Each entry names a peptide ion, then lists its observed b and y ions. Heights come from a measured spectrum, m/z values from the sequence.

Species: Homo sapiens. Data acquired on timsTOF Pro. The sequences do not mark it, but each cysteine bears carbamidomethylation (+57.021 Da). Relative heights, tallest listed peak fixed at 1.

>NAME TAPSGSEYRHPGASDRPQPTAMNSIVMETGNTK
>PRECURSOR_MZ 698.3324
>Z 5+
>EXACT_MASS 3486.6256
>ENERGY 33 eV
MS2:
[419.225,0.47] y4
[440.216,0.63] y8++
[520.273,0.76] y5
[649.315,0.37] y6
[698.334,0.98] y13++
[780.356,1.00] y7
[879.424,0.53] y8
[992.508,0.45] y9
[996.470,0.22] b19++
[1045.504,0.18] y19++
[1205.054,0.37] b23++
[1240.571,0.56] b12
[1248.570,0.41] b24++
END

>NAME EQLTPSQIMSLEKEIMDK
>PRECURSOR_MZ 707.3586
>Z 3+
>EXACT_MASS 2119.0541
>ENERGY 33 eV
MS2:
[258.108,0.91] b2
[371.193,0.83] b3
[393.180,0.92] y3
[763.402,0.61] y6
[824.918,0.40] y14++
[875.442,0.86] y15++
[931.984,1.00] y16++
[1092.561,0.77] y9
END

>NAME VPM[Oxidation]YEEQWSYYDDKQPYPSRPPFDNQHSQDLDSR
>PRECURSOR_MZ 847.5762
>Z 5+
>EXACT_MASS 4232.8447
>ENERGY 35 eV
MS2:
[262.151,0.93] y2
[490.262,0.51] y4
[600.274,0.62] y10++
[605.289,0.52] y5
[636.270,0.58] b5
[733.348,0.32] y6
[765.312,0.13] b6
[820.380,0.68] y7
[828.374,0.96] y14++
[893.371,0.54] b7
[998.467,0.13] y17++
[1128.525,1.00] y19++
[1168.496,0.49] b18++
[1329.546,0.36] b10
END

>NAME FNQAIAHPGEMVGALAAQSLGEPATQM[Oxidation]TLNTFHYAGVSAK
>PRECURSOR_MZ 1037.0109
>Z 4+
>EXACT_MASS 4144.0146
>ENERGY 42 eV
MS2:
[390.177,0.26] b3
[404.250,0.58] y4
[461.214,0.38] b4
[532.309,0.34] y6
[574.298,0.27] b5
[597.799,0.46] y11++
[645.336,0.29] b6
[676.824,0.44] b13++
[695.372,0.60] y7
[704.865,0.75] y13++
[712.343,0.39] b14++
[768.885,0.55] b15++
[778.382,0.36] y14++
[782.394,0.42] b7
[804.404,1.00] b16++
[832.431,0.38] y8
[839.922,0.05] b17++
[842.412,0.43] y15++
[903.951,0.30] b18++
[947.467,0.31] b19++
[976.980,0.69] y18++
[979.500,0.30] y9
[1032.520,0.48] b21++
[1041.502,0.44] y19++
[1070.012,0.30] y20++
[1080.547,0.07] y10
[1097.042,0.51] b22++
[1126.554,0.11] y21++
[1170.070,0.28] y22++
[1194.590,0.41] y11
[1196.552,0.19] b11
[1234.100,0.24] y23++
[1269.618,0.27] y24++
[1423.679,0.27] b14
[1536.763,0.26] b15
END

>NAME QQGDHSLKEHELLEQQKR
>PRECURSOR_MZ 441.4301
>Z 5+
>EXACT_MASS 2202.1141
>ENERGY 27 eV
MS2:
[257.124,0.78] b2
[303.214,0.65] y2
[344.690,0.52] y5++
[431.272,0.51] y3
[559.331,1.00] y4
[590.825,0.57] y9++
[688.374,0.59] y5
[801.458,0.18] y6
[822.902,0.47] b14++
[914.542,0.59] y7
[1043.584,0.32] y8
END

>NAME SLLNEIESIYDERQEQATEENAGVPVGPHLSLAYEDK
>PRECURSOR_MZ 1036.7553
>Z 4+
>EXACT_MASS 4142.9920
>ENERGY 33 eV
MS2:
[314.207,0.57] b3
[428.250,0.48] b4
[557.293,0.36] b5
[625.283,0.29] y5
[670.377,0.50] b6
[713.372,1.00] y13++
[762.906,0.55] y14++
[791.417,0.49] y15++
[799.420,0.31] b7
[825.399,0.44] y7
[883.957,0.65] y17++
[910.439,0.62] b15++
[948.479,0.15] y18++
[1063.524,0.34] y20++
[1099.042,0.33] y21++
[1277.626,0.58] b11
[1310.604,0.34] b23++
[1328.684,0.34] y12
END

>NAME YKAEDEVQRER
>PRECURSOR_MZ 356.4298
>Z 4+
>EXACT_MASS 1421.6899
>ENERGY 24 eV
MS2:
[294.664,0.42] y4++
[344.198,1.00] y5++
[408.720,0.30] y6++
[466.233,0.20] y7++
[492.245,0.13] b4
[530.755,0.72] y8++
[566.273,0.55] y9++
[588.321,0.20] y4
[630.321,0.20] y10++
[687.390,0.28] y5
[931.459,0.31] y7
END

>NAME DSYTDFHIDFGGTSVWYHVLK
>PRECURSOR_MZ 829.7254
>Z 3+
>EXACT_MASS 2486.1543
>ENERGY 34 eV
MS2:
[423.237,0.46] y6++
[467.177,0.76] b4
[472.771,0.55] y7++
[496.324,0.34] y4
[582.204,0.27] b5
[595.322,0.48] y10++
[621.259,0.08] b10++
[623.833,0.40] y11++
[649.770,0.51] b11++
[659.388,0.44] y5
[678.281,0.33] b12++
[697.367,0.31] y12++
[729.273,0.26] b6
[754.880,1.00] y13++
[845.467,0.33] y6
[866.332,0.14] b7
[879.952,0.32] y15++
[914.894,0.37] b16++
[944.535,0.24] y7
[979.416,0.16] b8
[996.426,0.35] b17++
[1010.999,0.36] y17++
[1031.567,0.10] y8
[1061.523,0.35] y18++
[1094.443,0.34] b9
[1132.615,0.13] y9
[1143.055,0.43] y19++
[1241.511,0.16] b10
[1246.658,0.19] y11
[1355.554,0.18] b12
[1393.726,0.08] y12
[1642.702,0.16] b15
END

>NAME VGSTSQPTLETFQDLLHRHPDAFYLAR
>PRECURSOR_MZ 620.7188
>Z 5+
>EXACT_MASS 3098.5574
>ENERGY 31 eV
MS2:
[244.129,0.43] b3
[359.240,0.26] y3
[476.748,1.00] y8++
[522.303,0.32] y4
[545.277,0.52] y9++
[623.328,0.59] y10++
[669.372,0.38] y5
[691.857,0.33] y11++
[740.409,0.15] y6
[748.399,0.60] y12++
[758.368,0.55] b8
[804.942,0.45] y13++
[855.436,0.32] y7
[862.455,0.15] y14++
[926.484,0.47] y15++
[927.965,0.41] b17++
[952.489,0.57] y8
[1000.018,0.25] y16++
[1050.542,0.35] y17++
[1089.548,0.35] y9
[1171.606,0.23] y19++
[1245.649,0.15] y10
END

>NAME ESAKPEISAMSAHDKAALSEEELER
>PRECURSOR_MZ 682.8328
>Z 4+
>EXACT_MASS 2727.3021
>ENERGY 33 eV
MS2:
[417.246,0.22] y3
[421.716,0.56] b8++
[446.206,0.35] y7++
[538.267,0.76] y9++
[546.288,0.83] y4
[566.271,0.44] b11++
[642.309,0.80] b6
[670.319,0.33] b13++
[675.331,0.38] y5
[695.346,0.59] y12++
[755.393,0.23] b7
[763.876,1.00] y13++
[791.880,0.58] b15++
[804.373,0.73] y6
[842.425,0.35] b8
[842.910,0.93] y15++
[891.405,0.45] y7
[908.431,0.56] y16++
[913.463,0.27] b9
[919.459,0.57] b18++
[987.465,0.20] y18++
[1004.490,0.29] y8
[1044.007,0.42] y19++
[1044.503,0.39] b10
[1075.527,0.28] y9
END

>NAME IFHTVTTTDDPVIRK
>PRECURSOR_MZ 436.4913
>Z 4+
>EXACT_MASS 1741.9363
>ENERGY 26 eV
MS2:
[303.214,0.51] y2
[306.713,0.60] y5++
[398.219,0.81] b3
[416.298,0.86] y3
[499.266,0.45] b4
[515.366,0.90] y4
[573.312,0.74] y10++
[598.335,0.63] b5
[612.419,1.00] y5
[842.473,0.46] y7
[943.521,0.37] y8
[1044.568,0.40] y9
END

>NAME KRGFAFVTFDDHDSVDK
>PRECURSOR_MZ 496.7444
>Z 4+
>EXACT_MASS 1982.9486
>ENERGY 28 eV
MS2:
[262.140,0.93] y2
[285.203,0.96] b2
[354.203,0.62] b6++
[361.208,0.80] y3
[408.180,0.84] y7++
[448.240,0.56] y4
[454.261,1.00] b8++
[465.694,0.15] y8++
[489.293,0.92] b4
[539.228,0.60] y9++
[560.330,0.38] b5
[563.267,0.60] y5
[589.752,0.65] y10++
[639.286,0.49] y11++
[700.326,0.65] y6
[707.399,0.58] b6
[806.467,0.14] b7
[812.381,0.48] b14++
[815.353,0.45] y7
[930.380,0.28] y8
END

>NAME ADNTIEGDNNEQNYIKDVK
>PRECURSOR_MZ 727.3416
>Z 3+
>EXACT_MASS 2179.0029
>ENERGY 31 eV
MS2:
[402.162,1.00] b4
[489.303,0.37] y4
[515.246,0.34] b5
[682.844,0.56] y11++
[740.357,0.61] y12++
[765.451,0.27] y6
[768.868,0.64] y13++
[833.389,0.43] y14++
[879.493,0.42] y7
[889.931,0.53] y15++
[940.455,0.50] y16++
END